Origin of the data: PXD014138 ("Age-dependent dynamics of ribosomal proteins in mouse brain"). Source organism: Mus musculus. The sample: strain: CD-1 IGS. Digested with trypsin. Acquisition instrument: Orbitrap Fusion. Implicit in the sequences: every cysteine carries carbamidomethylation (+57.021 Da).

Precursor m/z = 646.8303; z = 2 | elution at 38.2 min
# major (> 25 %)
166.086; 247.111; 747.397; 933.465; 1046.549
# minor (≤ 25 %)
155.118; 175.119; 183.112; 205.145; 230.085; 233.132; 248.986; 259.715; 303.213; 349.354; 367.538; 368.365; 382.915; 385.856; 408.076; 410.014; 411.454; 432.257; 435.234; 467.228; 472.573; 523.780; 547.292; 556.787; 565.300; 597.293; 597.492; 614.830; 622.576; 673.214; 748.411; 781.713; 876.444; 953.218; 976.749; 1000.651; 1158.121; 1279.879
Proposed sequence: VM(ox)IGESIDEKR
Probability correct: 0.99
Monoisotopic mass: 1291.6442 Da; Precursor mass error: +1.4 ppm; Matched intensity: 60%; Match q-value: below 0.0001; Neutral mass: 1291.646 Da; Order not shown by the fragments: S6-I7
Peaks accounted for: 175.12 y1+, 183.11 b2-CH4SO+, 247.11 b2+, 303.21 y2+, 432.26 y3+, 467.23 y8++, 523.78 y9++, 547.29 y4+, 565.30 y10-CH4SO++, 597.29 y10++, 614.83 precursor-CH4SO++, 747.40 y6+, 876.44 y7+, 933.47 y8+, 1046.55 y9+